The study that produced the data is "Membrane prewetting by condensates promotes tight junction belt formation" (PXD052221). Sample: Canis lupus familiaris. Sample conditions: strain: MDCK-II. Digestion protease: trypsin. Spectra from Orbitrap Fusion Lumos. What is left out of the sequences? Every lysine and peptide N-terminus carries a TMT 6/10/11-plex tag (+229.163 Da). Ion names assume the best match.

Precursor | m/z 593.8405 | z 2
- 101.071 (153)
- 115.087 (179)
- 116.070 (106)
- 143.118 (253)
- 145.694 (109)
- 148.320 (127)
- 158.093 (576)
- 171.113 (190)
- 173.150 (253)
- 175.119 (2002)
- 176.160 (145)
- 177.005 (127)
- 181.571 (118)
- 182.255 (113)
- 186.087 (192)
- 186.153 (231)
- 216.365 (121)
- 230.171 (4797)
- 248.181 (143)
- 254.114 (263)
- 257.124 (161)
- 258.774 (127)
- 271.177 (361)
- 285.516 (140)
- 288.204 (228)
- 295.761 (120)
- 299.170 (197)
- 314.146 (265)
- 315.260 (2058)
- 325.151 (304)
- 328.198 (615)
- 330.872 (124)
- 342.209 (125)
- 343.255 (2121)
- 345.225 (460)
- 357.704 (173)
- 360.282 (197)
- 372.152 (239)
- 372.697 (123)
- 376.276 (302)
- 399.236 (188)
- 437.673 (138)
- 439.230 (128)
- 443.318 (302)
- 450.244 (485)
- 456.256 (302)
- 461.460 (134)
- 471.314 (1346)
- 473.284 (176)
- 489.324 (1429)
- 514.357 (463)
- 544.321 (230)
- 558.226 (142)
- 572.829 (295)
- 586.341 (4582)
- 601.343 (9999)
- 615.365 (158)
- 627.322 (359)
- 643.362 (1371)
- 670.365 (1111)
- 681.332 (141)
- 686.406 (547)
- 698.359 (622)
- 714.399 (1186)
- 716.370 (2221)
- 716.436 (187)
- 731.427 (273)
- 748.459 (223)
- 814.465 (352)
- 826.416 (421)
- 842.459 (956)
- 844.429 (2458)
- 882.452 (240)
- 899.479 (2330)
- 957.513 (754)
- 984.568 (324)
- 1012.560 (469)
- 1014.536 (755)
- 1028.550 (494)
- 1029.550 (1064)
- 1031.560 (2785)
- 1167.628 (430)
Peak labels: 175.119 y(1), 345.225 y(3), 473.284 y(4), 716.370 y(6), 844.429 y(8), 343.255 b(1), 471.314 b(3), 714.399 b(5), 842.459 b(6), 1012.560 b(8), 158.093 y(1)-NH3, 328.198 y(3)-NH3, 456.256 y(4)-NH3, 698.359 y(6)-H2O, 826.416 y(8)-H2O, 315.260 a(1), 443.318 a(3), 686.406 a(5), 814.465 a(6), 984.568 a(8), 299.170 internal QVA, 372.152 internal NEQ, 101.071 imm. Q, 230.171 cleaved tag
Hits:
  LAGNEQVAR, 90%
Intensity explained: 41%
Bonds covered: 5 of 8
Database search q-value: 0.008
Measured neutral mass: 1185.666 Da